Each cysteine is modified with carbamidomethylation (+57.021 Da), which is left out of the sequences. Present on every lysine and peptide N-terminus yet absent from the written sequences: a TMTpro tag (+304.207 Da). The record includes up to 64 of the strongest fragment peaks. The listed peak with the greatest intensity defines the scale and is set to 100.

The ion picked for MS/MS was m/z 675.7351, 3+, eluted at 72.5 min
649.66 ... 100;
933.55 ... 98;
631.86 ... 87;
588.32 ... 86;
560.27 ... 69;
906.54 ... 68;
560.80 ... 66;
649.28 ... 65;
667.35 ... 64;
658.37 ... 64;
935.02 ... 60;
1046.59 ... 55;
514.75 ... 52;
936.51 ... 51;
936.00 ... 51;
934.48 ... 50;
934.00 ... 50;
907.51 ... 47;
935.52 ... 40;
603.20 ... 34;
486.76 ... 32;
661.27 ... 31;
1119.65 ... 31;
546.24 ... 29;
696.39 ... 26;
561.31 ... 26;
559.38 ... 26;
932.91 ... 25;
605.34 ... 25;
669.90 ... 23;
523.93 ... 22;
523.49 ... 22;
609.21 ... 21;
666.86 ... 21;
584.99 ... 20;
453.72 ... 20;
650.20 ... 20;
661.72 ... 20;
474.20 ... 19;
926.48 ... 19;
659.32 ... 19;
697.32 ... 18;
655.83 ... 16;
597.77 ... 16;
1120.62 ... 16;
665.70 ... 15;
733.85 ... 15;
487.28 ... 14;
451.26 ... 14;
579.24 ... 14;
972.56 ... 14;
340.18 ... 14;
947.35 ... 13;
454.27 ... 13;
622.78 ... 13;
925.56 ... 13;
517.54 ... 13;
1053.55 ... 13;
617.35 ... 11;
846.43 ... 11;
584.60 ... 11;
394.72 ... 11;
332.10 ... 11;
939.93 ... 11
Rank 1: RPTELAFPLHTLAVR
P(correct): 99%
PTMs: only the fixed ones; Chemical formula: C87[13C]7H154N24[15N]2O23; Calculated monoisotopic mass: 2024.1856 Da; Bond coverage: 9 of 14; From protein: MutT-like protein (KY5_1124c, A0A291Q3F6); Position in protein: 116-130; Protein's organism: Streptomyces formicae
Peak annotations:
  560.27 b7^2
  906.54 y8
  907.51 y8 13C
  486.76 b6^2
  1119.65 b7
  696.39 y6
  559.38 y5
  669.90 parent-H2O^3
  523.49 b11^3
  609.21 b8^2
  453.72 y8^2
  926.48 b14^2
  1120.62 b7 13C
  665.70 b9^2
  733.85 b10^2
  451.26 b5^2
  972.56 b6
  1053.55 y9
  394.72 b4^2

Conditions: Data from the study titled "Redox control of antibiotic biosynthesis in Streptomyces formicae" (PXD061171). Species sampled: Streptomyces formicae. The sample: material: whole-cell biomass; medium: SFM agar; time: 5 days growth. The peptides result from digestion with trypsin. Tandem mass spectra were obtained on Orbitrap Eclipse by means of CID fragmentation. Fragment masses are of low resolution, good to about 0.5 m/z.